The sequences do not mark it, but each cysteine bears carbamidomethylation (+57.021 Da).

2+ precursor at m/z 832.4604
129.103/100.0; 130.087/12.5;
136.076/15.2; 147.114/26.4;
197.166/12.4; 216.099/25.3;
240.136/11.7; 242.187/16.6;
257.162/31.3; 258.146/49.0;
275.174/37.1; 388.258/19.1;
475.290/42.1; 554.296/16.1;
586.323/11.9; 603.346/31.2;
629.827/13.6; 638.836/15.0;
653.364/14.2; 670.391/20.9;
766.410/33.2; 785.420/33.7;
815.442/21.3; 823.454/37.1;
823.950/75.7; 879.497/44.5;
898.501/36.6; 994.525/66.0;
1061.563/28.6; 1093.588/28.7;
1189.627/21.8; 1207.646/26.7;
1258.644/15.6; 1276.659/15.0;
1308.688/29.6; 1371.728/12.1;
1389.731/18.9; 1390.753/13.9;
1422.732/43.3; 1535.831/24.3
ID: KLNTNVDLYQSLQK - 99%
Modified residues: none
Formula: C73H122N20O24
Calculated monoisotopic mass: 1662.8941 Da
Explained intensity: 95%
Order not fixed by the main ion series: none
Fragment matches:
y1-H2O: 129.103
prec-NH3 2+: 823.950
y8: 994.525
y2-NH3: 258.146
y7: 879.497
y12: 1422.732
y4: 475.290
y2: 275.174
prec-H2O 2+: 823.454
b8: 898.501
b7: 785.420
y6: 766.410
y2-H2O: 257.162
y5: 603.346
y11: 1308.688
y9: 1093.588
b9: 1061.563
y10: 1207.646
y1: 147.114
internal-NT: 216.099
y13: 1535.831
b10: 1189.627
b6: 670.391
y3: 388.258
b12: 1389.731
b2: 242.187
b5-NH3: 554.296
b11-H2O: 1258.644
immonium Y: 136.076
b11 2+: 638.836
b11: 1276.659
b6-NH3: 653.364
b11-H2O 2+: 629.827
y1-NH3: 130.087
b12-H2O: 1371.728
y5-NH3: 586.323

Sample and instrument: The specimen is from Homo sapiens. Dissociation method: HCD.